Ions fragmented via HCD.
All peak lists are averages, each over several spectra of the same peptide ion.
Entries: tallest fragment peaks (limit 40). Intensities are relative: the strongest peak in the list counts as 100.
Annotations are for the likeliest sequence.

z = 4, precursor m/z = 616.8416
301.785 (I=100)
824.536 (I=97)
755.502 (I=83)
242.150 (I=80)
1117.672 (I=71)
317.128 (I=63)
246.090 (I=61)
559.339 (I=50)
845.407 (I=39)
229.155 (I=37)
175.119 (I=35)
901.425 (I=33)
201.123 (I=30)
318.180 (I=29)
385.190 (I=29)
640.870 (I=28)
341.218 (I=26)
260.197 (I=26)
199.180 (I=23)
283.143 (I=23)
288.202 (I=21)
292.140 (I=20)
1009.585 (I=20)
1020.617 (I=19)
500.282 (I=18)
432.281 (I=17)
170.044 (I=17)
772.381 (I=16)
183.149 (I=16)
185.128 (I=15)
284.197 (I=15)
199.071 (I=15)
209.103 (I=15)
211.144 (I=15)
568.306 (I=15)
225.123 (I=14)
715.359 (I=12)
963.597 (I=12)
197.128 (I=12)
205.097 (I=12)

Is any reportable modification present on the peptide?
No modifications to list.

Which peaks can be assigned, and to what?
260.197,y2 +IK
432.281,y4 +TA
755.502,y7 +PLL
963.597,y9 +HA
1020.617,y10 +G
1117.672,y11 +P
559.339,y11(2+)
640.870,y12(2+) +Y
242.150,b2 +IQ
341.218,b3 +V
715.359,b7
772.381,b8 +G
901.425,b9 +E
225.123,b2-17
568.306,b6-18
284.197,internal LGI
292.140,internal PGH

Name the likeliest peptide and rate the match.
IQVTGSEGELGIYPGHAPLLTAIK
Reliability: near certain, 99%

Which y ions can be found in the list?
y2, y4, y7, y9, y10, y11 and y12.

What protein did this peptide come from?
ATP synthase epsilon chain (atpC, P0A6E6), residues 24 to 47.

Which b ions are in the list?
b2, b3, b7, b8 and b9.